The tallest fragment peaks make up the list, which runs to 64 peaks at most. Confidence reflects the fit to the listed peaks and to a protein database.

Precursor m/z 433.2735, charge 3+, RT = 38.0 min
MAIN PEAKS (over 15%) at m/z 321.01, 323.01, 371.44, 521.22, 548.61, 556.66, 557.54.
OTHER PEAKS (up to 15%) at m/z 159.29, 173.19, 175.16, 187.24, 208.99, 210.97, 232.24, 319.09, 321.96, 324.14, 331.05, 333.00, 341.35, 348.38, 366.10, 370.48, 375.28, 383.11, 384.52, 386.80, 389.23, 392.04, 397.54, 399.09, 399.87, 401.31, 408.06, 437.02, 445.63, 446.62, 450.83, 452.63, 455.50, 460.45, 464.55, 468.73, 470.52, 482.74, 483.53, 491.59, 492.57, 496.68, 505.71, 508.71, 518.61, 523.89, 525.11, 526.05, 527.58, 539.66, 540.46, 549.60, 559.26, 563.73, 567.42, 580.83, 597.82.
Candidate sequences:
1) SVAGIQKGILRR (95%)
Modified residues: none | Molecular formula: C56H104N20O15 | Intensity explained: 33% | Backbone bonds with an ion: 3 of 11 | Precursor neutral mass: 1296.799 Da | Order not shown by the fragments: S1-V2, I5-R12
Peak identities:
| m/z | ion |
|---|---|
| 187.24 | b2 |
| 371.44 | b8^2 or y10^3 |
| 492.57 | y8^2 |
| 521.22 | y9^2 |
| 556.66 | y10^2 |

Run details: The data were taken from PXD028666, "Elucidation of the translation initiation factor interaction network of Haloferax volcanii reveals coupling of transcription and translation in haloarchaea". Derived from Haloferax volcanii. The sample: material: cytoplasmic extract, nickel affinity eluate; extract: His6-tag co-affinity isolation, tryptic digest. The protein sample was treated with trypsin for digestion. Acquisition details: instrument LTQ Orbitrap Velos, fragmentation CID. Fragments were measured at unit resolution, so match them within 0.5 m/z.